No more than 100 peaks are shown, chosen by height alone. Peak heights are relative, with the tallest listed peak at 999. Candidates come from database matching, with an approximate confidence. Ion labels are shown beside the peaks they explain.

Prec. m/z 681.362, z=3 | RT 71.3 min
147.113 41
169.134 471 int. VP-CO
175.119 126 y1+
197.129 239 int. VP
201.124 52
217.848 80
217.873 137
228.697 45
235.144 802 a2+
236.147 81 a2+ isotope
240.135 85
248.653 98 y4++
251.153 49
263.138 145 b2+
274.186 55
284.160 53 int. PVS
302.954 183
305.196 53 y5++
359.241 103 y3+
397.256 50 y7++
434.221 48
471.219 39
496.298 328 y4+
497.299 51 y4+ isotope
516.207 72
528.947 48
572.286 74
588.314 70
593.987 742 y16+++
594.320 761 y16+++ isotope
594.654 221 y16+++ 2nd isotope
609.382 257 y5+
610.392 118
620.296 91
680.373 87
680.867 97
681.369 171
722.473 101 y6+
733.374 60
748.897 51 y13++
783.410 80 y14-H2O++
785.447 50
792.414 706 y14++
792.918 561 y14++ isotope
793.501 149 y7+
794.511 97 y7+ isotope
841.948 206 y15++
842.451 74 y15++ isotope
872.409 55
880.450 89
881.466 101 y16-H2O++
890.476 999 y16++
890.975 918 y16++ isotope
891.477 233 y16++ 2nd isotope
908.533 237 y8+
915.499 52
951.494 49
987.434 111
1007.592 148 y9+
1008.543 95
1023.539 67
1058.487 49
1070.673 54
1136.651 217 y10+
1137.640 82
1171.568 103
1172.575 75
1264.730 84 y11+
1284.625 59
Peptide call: YVPVSCEKEVDALLHLAR
Match confidence: high, 99%
Other candidates: none close
Elemental formula: C91H148N24O27S
Calculated monoisotopic mass: 2041.0666 Da
Matched intensity: 78%
Bond coverage: 14 of 17
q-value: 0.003
Source protein: Kinesin-like protein KIFC1 (KIFC1, Q9BW19)
Species: Homo sapiens
Observed mass: 2041.064 Da
Residues whose order the peaks leave open: Y1-V2, C6-E7, L16-A17

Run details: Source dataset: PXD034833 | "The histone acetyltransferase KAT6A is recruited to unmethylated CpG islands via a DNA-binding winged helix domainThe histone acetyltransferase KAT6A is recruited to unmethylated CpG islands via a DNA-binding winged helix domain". Biological source: Homo sapiens. Experimental condition: strain: HEK293; material: cells; extract: FLAG immunoprecipitation. Digestion enzyme: trypsin. Mass spectrometer: Q Exactive HF. Fragmentation method: HCD.